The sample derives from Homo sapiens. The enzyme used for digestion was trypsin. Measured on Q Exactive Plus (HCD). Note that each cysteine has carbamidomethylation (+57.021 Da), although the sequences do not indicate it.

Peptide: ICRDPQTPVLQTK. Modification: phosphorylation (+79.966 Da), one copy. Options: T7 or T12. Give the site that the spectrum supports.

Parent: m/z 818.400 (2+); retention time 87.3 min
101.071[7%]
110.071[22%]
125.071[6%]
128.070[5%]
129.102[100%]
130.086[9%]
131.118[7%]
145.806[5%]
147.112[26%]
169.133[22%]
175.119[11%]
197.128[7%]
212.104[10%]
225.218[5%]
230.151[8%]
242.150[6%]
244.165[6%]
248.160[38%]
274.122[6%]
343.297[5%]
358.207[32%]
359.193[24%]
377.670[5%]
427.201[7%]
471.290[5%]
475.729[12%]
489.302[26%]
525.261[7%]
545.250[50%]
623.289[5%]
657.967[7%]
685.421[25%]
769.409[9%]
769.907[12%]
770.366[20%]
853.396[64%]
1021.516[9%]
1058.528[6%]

y2 at 248.160, y4 at 489.302 and y6 at 685.421 can be matched with the modification on T7, but not with it on T12. Site assignment: T7 (ICRDPQT(ph)PVLQTK).

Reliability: 99%
Fragment ions: 101.07 -> immonium Q | 129.10 -> y1-H2O | 130.09 -> y1-NH3 | 147.11 -> y1 | 169.13 -> PV-CO internal | 197.13 -> PV internal | 230.15 -> y2-H2O | 242.15 -> LQ internal | 248.16 -> y2 | 274.12 -> b2 | 358.21 -> y3-H2O | 359.19 -> y3-NH3 | 427.20 -> b7-H3PO4++ | 471.29 -> y4-H2O | 475.73 -> b8-H3PO4++ | 489.30 -> y4 | 525.26 -> b9-H3PO4++ | 545.25 -> b4 | 685.42 -> y6 | 769.41 -> precursor-H3PO4++ | 769.91 -> precursor-H3PO4++ isotope | 770.37 -> b6 | 853.40 -> b7-H3PO4